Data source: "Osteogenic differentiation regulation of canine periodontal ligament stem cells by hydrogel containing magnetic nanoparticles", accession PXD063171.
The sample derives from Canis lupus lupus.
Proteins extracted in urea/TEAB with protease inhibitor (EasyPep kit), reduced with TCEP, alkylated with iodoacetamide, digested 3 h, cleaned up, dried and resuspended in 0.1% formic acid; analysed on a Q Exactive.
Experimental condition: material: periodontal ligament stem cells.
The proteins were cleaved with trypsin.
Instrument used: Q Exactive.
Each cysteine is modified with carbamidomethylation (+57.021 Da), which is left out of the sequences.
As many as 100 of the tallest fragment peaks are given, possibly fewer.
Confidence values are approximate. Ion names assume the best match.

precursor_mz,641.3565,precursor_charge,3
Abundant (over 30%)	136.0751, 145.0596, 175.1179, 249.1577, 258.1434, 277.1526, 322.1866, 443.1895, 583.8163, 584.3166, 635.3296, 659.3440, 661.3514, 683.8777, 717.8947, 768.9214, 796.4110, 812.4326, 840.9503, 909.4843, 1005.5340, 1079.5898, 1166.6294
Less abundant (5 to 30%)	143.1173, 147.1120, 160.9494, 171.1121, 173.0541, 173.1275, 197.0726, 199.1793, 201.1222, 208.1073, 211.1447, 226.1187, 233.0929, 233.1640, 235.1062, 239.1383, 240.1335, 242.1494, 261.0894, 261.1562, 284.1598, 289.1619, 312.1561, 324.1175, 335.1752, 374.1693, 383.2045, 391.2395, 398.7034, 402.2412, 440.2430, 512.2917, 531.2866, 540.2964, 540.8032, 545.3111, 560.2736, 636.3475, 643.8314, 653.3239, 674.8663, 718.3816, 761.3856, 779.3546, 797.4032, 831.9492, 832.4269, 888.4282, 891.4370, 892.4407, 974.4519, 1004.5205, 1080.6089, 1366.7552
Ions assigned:
- y1, 175.1179
- int LGS-18, 240.1335
- b3, 242.1494
- int LGS, 258.1434
- y2, 289.1619
- y6^2, 398.7034
- y3, 402.2412
- y4, 531.2866
- y9^2, 540.2964
- y9^2 isotope, 540.8032
- y10^2, 583.8163
- y10^2 isotope, 584.3166
- y5, 659.3440
- y12-18^2, 674.8663
- y12^2, 683.8777
- y14^2, 768.9214
- y6, 796.4110
- y15^2, 812.4326
- y16-18^2, 831.9492
- y16-17^2, 832.4269
- y16^2, 840.9503
- y7, 909.4843
- y8-17, 1005.5340
- y9, 1079.5898
- y10, 1166.6294
- y12, 1366.7552
Top candidate: AGLGSGLSLSGIIHQELNR
Match confidence: 99%
Alternatives: none close
Modifications: none; Calculated monoisotopic mass: 1921.0381 Da; Precursor error: +5.0 ppm; Backbone bonds with an ion: 13 of 18; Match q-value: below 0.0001; From protein: Very long-chain specific acyl-CoA dehydrogenase, mitochondrial (ACADVL, A0A8C0QBB6); Residues: 533-551